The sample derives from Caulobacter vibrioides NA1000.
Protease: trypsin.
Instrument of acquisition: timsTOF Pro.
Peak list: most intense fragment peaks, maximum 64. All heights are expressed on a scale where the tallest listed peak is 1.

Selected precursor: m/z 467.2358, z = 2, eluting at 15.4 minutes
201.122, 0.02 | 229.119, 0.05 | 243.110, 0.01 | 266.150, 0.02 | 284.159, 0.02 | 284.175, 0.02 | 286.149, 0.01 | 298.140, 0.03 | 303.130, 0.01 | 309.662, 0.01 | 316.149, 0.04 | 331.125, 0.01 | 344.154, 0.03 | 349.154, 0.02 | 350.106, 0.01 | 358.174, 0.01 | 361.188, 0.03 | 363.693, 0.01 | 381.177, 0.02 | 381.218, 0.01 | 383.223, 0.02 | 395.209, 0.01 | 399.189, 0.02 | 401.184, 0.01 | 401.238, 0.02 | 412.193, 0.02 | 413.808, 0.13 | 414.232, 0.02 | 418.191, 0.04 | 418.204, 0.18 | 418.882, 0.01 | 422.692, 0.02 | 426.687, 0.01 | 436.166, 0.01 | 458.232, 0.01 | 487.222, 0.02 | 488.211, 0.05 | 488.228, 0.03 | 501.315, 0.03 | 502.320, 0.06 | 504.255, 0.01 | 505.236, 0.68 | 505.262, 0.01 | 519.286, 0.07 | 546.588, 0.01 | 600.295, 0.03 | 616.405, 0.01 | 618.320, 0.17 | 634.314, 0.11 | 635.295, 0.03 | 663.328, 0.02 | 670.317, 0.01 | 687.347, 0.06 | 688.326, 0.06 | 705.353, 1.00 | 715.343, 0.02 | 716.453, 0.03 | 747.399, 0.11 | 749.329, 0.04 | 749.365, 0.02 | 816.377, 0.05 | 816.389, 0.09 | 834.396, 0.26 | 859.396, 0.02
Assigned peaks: y4 = 418.204 | y5 = 505.236 | y6 = 618.320 | y6++ = 309.662 | y7 = 705.353 | y8 = 834.396 | b2 = 229.119 | b3 = 316.149 | y2-H2O = 286.149 | y3-NH3 = 344.154 | y5-H2O = 487.222 | y5-NH3 = 488.211 | y7-H2O = 687.347 | y7-NH3 = 688.326 | y8-H2O = 816.389 | b3-H2O = 298.140 | a2 = 201.122 | precursor-H2O++ = 458.232 | internal SGGE = 331.125
Peptide call: VESLSGGER
How sure: 99%
Molecular formula: C37H64N12O16
Bond coverage: 5 of 8
From protein: ABC transporter ATP-binding protein (CCNA_01769, A0A0H3C913)
Taxon: Caulobacter vibrioides
Probable co-eluting peptide: GKLDGSSIR, 2+, precursor 466.76. Ions: b4 = 414.232 | y5 = 519.286 | y6 = 634.314 | y7 = 747.399